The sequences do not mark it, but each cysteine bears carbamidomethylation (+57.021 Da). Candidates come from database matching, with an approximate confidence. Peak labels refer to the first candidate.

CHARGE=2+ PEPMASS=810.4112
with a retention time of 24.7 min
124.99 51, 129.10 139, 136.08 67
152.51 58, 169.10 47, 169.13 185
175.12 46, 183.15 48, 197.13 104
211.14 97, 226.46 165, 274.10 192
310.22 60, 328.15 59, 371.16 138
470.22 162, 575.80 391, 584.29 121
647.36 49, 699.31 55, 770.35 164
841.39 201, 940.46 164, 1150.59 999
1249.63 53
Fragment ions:
169.13	int(PV-CO)
175.12	y1
183.15	int(PI-CO)
197.13	int(PV)
211.14	int(PI)
274.10	b3
371.16	b4
470.22	b5
575.80	y11^2
584.29	y5
699.31	y6
770.35	y7
841.39	y8
940.46	y9
1150.59	y11
Best match: TGDPVPIVAADGSQHR
Confidence: firm
Explained intensity: 80%
Backbone bonds with an ion: 9 of 15
Precursor neutral mass: 1618.808 Da
Order not fixed by the main ion series: T1-D3, P6-I7, G12-H15

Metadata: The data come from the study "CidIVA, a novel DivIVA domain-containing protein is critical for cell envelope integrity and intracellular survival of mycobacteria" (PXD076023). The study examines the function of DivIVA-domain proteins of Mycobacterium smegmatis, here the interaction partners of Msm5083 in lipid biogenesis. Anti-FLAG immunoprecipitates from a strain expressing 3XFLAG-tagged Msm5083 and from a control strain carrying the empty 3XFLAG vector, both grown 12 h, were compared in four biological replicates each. Digest: trypsin. MS instrument: orbitrap | fragmentation: HCD.